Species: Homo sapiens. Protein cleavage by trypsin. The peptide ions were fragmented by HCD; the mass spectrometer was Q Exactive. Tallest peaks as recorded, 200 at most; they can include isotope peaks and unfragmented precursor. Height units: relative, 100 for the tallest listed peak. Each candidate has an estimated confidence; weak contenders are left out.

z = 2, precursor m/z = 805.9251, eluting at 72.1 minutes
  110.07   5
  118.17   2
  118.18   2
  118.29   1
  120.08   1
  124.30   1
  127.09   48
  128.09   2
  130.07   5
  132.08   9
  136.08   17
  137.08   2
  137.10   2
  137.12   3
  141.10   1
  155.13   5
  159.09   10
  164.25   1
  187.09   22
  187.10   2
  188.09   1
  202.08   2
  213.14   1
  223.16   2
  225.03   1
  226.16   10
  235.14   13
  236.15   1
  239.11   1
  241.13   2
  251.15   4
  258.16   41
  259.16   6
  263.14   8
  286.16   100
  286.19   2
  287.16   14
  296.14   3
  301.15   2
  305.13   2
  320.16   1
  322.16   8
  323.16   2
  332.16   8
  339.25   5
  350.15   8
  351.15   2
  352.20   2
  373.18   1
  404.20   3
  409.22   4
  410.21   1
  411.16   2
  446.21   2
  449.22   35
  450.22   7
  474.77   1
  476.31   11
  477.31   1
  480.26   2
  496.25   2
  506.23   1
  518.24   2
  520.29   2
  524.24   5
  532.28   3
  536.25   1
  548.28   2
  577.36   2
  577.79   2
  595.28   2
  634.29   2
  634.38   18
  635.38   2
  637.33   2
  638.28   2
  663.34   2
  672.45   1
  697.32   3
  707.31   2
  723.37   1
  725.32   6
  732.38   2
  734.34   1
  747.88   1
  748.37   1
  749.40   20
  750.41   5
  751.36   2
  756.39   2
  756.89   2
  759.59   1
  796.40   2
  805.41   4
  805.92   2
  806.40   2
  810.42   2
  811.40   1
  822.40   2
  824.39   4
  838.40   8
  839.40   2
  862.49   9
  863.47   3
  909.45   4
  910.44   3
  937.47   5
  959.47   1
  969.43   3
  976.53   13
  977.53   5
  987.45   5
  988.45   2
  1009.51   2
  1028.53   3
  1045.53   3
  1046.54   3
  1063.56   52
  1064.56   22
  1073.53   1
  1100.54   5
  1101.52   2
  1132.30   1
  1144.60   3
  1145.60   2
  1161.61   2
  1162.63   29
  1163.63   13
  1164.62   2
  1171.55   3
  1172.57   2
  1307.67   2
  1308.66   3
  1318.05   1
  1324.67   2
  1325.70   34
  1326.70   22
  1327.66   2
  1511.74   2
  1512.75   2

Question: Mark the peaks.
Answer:
  110.07 imm. H
  136.08 imm. Y
  137.08 imm. Y iso1
  137.12 y1-H2O
  155.13 y1
  159.09 imm. W
  202.08 SN internal
  223.16 HI-CO internal
  226.16 y2
  235.14 YV-CO internal
  236.15 YV-CO internal iso1
  239.11 TH internal
  251.15 HI internal
  258.16 a2
  259.16 a2 iso1
  263.14 YV internal
  286.16 b2
  287.16 b2 iso1
  296.14 GTH internal
  301.15 VSN internal
  339.25 y3
  352.20 THI internal
  409.22 GTHI internal
  411.16 DGTH internal
  449.22 b3
  450.22 b3 iso1
  476.31 y4
  480.26 y9-NH3 2+
  520.29 a4
  532.28 y10 2+
  536.25 WYVS internal
  548.28 b4
  577.36 y5
  634.38 y6
  635.38 y6 iso1
  732.38 y7-NH3
  747.88 y13-NH3 2+
  748.37 y13-NH3 2+ iso1
  749.40 y7
  750.41 y7 iso1
  756.39 y13 2+
  756.89 y13 2+ iso1
  805.92 precursor 2+
  862.49 y8
  959.47 b8-H2O
  976.53 y9
  977.53 y9 iso1
  1063.56 y10
  1064.56 y10 iso1
  1162.63 y11
  1163.63 y11 iso1
  1164.62 y11 iso2
  1307.67 y12-H2O
  1325.70 y12
  1326.70 y12 iso1

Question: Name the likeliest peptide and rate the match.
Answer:
* VWYVSNIDGTHIAK[+8.0142]: 99%

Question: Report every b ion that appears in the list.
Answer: b2, b3 and b4.

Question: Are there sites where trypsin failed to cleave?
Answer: It has none.

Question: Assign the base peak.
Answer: Peak at m/z 286.16, assigned b2: the first 2 residues (VW), charge 1+.